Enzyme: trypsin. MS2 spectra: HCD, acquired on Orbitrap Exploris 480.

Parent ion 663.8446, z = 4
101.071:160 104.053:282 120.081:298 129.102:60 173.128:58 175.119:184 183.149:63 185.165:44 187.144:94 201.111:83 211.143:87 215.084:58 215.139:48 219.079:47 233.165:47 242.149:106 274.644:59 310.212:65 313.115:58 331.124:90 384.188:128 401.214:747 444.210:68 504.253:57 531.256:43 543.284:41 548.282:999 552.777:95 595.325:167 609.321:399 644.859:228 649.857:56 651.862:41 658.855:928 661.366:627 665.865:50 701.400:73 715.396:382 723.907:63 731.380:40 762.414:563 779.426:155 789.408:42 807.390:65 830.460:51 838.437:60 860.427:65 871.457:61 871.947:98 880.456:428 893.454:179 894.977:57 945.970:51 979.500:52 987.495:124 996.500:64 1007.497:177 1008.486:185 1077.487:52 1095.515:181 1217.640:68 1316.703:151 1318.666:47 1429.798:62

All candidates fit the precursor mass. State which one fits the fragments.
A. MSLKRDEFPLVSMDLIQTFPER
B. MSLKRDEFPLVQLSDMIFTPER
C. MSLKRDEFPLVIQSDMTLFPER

Select C (MSLKRDEFPLVIQSDMTLFPER). For the b and y ions, the match counts are 15 for A, 20 for B and 26 for C.

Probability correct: 0.99
Annotation: 101.071 = imm. Q, 104.053 = imm. M, 120.081 = imm. F, 175.119 = y1, 183.149 = int PL-CO, 187.144 = int TL-CO, 201.111 = y3++, 211.143 = int PL, 215.139 = int TL, 219.079 = b2, 242.149 = int IQ, 274.644 = y4++, 310.212 = int PLV, 313.115 = int QSD-H2O, 331.124 = int QSD, 384.188 = y3-NH3, 401.214 = y3, 444.210 = int IQSD, 504.253 = b8++, 531.256 = y4-NH3, 548.282 = y4, 552.777 = b9++, 609.321 = b10++, 658.855 = b11++, 661.366 = y5, 715.396 = b12++, 731.380 = b6, 762.414 = y6, 779.426 = b13++, 860.427 = b7, 871.457 = b15-H2O++, 871.947 = b15-NH3++, 880.456 = b15++, 893.454 = y7, 945.970 = b16++, 979.500 = a8, 987.495 = b17-H2O++, 996.500 = b17++, 1007.497 = b8, 1008.486 = y8, 1095.515 = y9, 1217.640 = b10, 1316.703 = b11, 1429.798 = b12